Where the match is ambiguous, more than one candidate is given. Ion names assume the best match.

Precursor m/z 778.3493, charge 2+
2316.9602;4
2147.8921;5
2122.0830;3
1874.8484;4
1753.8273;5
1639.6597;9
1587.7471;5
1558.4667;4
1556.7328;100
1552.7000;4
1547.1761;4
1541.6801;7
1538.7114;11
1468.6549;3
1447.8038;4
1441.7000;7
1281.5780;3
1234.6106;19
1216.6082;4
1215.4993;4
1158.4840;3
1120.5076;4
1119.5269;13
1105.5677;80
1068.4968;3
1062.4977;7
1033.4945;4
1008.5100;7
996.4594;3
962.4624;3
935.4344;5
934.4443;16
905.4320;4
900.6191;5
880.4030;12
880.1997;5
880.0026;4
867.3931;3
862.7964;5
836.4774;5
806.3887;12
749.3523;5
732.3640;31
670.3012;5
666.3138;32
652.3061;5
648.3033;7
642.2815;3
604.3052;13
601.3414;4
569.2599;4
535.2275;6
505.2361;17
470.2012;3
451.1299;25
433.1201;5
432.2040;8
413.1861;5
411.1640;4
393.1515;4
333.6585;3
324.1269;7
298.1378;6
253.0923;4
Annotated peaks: 505.2361 is y4; 604.3052 is y5; 732.3640 is y6; 1008.5100 is y8; 1105.5677 is y9; 1234.6106 is y10; 451.1299 is b3; 1216.6082 is y10-H2O; 433.1201 is b3-H2O
Ranking:
* C[Cysteinyl]VEPYIQVSENR (fairly confident, 85%)
* none of these (doubtful, 15%)
Molecular formula: C64H102N18O23S2
Calculated monoisotopic mass: 1554.6807 Da
Explained intensity: 33%
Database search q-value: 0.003
Source protein: EGF-containing fibulin-like extracellular matrix protein 2 (EFEMP2, O95967)
Residues: 315-326
Taxon: Homo sapiens
Order not fixed by the main ion series: C1-V2, Y5-I6, S9-R12

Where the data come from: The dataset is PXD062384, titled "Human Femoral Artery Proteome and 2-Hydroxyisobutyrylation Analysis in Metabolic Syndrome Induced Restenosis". Species of origin: Homo sapiens. Cleaved with trypsin. The peptides were measured on timsTOF Pro. Fragments with a clear isotope pattern were recalculated as singly charged ions.